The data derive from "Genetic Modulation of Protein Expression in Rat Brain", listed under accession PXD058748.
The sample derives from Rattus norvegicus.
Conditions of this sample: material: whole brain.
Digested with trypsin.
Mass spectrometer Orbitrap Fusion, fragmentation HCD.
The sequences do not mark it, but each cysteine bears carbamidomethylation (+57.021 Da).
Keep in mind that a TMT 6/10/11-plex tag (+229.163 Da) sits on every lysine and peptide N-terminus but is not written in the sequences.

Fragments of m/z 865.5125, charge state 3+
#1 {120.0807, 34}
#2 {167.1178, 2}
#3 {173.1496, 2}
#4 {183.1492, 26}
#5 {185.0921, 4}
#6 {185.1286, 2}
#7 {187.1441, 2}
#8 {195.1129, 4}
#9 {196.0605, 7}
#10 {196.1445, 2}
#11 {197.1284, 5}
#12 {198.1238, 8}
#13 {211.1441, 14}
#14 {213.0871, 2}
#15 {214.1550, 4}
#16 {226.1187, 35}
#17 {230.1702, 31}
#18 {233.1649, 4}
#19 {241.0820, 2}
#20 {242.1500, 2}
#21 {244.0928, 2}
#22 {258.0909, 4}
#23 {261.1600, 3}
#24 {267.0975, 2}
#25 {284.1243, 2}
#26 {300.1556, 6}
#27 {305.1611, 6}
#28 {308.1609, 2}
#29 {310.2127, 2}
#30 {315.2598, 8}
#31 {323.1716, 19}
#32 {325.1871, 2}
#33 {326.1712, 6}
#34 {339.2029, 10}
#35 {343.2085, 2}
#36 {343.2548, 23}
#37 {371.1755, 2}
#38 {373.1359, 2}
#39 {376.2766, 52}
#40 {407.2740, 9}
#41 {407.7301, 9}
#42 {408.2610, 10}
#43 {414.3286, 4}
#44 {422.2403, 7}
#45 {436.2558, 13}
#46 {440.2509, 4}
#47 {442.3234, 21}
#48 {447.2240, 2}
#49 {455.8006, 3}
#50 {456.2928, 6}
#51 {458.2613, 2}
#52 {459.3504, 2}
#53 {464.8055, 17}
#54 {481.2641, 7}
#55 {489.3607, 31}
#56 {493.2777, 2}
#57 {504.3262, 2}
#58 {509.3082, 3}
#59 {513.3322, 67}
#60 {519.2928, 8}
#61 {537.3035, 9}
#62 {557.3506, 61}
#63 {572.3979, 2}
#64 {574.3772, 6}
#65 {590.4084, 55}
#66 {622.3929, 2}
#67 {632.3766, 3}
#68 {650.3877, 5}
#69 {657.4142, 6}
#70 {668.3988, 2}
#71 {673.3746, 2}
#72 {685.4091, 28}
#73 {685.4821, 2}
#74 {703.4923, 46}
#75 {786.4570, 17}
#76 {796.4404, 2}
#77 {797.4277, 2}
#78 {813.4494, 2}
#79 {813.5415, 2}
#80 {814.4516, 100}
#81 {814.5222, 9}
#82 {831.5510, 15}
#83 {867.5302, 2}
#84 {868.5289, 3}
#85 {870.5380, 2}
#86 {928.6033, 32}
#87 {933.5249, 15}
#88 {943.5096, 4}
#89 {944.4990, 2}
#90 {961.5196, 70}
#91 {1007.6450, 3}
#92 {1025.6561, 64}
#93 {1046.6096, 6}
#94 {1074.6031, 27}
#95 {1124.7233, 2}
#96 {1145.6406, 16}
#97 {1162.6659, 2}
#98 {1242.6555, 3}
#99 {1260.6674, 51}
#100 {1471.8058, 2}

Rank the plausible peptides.
  LVDQEFLADPLVPPQLTIK - 99%

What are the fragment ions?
[(120.0807, "immonium F"), (167.1178, "int PP-CO"), (183.1492, "int PL-CO"), (185.0921, "int DP-CO"), (185.1286, "int LA"), (195.1129, "int PP"), (197.1284, "int VP"), (198.1238, "int PQ-CO"), (211.1441, "int PL"), (213.0871, "int DP"), (214.1550, "int QL-CO"), (226.1187, "int PQ"), (230.1702, "cleaved tag"), (233.1649, "int FL-CO"), (242.1500, "int QL"), (244.0928, "int DQ"), (261.1600, "int FL"), (284.1243, "int ADP"), (300.1556, "int LAD"), (310.2127, "int PLV"), (315.2598, "a1"), (323.1716, "int PPQ"), (326.1712, "int DPL"), (339.2029, "int PQL"), (343.2548, "b1"), (373.1359, "int DQE"), (376.2766, "y1"), (407.2740, "y5-H2O(2+)"), (414.3286, "a2"), (422.2403, "int VPPQ"), (436.2558, "int PPQL"), (440.2509, "int PQLT"), (442.3234, "b2"), (447.2240, "int FLAD"), (455.8006, "y6-H2O(2+)"), (456.2928, "y6-NH3(2+)"), (464.8055, "y6(2+)"), (489.3607, "y2"), (504.3262, "y7-H2O(2+)"), (513.3322, "y7(2+)"), (537.3035, "int PPQLT"), (557.3506, "b3"), (572.3979, "y3-H2O"), (590.4084, "y3"), (632.3766, "int PLVPPQ"), (650.3877, "int PPQLTI"), (657.4142, "a4"), (685.4091, "b4"), (685.4821, "y4-H2O"), (703.4923, "y4"), (786.4570, "a5"), (796.4404, "b5-H2O"), (797.4277, "b5-NH3"), (813.5415, "y5-H2O"), (814.4516, "b5"), (814.5222, "y5-NH3"), (831.5510, "y5"), (928.6033, "y6"), (933.5249, "a6"), (943.5096, "b6-H2O"), (944.4990, "b6-NH3"), (961.5196, "b6"), (1007.6450, "y7-H2O"), (1025.6561, "y7"), (1046.6096, "a7"), (1074.6031, "b7"), (1124.7233, "y8"), (1145.6406, "b8"), (1242.6555, "b9-H2O"), (1260.6674, "b9")]

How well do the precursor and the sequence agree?
Theoretical m/z 865.5118; mass error +0.8 ppm.

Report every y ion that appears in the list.
y1, y2, y3, y4, y5, y6, y7 and y8.